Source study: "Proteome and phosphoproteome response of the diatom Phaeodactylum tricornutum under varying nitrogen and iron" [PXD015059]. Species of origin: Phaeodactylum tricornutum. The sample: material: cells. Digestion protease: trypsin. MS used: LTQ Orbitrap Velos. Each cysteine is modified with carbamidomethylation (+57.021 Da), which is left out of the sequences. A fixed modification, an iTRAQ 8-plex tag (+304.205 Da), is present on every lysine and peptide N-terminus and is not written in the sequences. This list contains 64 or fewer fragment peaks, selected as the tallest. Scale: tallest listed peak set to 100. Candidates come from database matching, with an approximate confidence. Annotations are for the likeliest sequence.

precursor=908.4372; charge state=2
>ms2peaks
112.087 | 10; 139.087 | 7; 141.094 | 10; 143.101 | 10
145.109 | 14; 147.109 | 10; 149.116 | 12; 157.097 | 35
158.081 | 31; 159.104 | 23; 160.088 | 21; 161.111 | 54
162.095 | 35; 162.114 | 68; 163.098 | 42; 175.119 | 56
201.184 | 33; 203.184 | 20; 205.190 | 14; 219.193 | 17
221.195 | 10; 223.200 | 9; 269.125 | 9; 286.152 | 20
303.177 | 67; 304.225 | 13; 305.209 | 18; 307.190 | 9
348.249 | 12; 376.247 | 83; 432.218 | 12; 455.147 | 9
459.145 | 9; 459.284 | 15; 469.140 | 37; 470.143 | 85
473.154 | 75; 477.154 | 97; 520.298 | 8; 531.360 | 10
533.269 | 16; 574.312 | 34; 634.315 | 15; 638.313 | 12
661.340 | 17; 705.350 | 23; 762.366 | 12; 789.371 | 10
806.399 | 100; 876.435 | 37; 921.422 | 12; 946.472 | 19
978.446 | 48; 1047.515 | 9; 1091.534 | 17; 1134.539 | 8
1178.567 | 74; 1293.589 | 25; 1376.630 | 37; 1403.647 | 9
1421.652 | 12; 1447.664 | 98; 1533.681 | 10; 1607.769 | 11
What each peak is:
* 175.119 = y1+
* 303.177 = y2+
* 432.218 = y3+
* 533.269 = y4+
* 634.315 = y5+
* 705.350 = y6+
* 806.399 = y7+
* 921.422 = y8+
* 978.446 = y9+
* 1091.534 = y10+
* 1178.567 = y11+
* 1293.589 = y12+
* 376.247 = b1+
* 638.313 = b3+
* 286.152 = y2-NH3+
* 789.371 = y7-NH3+
* 1376.630 = y13-CH4SO+
* 459.284 = b2-CH4SO+
* 574.312 = b3-CH4SO+
* 661.340 = b4-CH4SO+
* 946.472 = b7-CH4SO+
* 348.249 = a1+
* 876.435 = precursor-CH4SO++
* 112.087 = imm R-NH3
Peptide candidates: {"AM[+15.9949]DSLGDTATTEQR": "99%"}
Molecular formula: C65[13C]7H122N21[15N]O30S
Calculated mass: 1814.8623 Da
Precursor error: -1.4 ppm
From protein: Tryptophan synthase (PHATRDRAFT_41702, B7FQI2)
Species: Phaeodactylum tricornutum
Observed mass: 1814.860 Da
Residues whose order the peaks leave open: none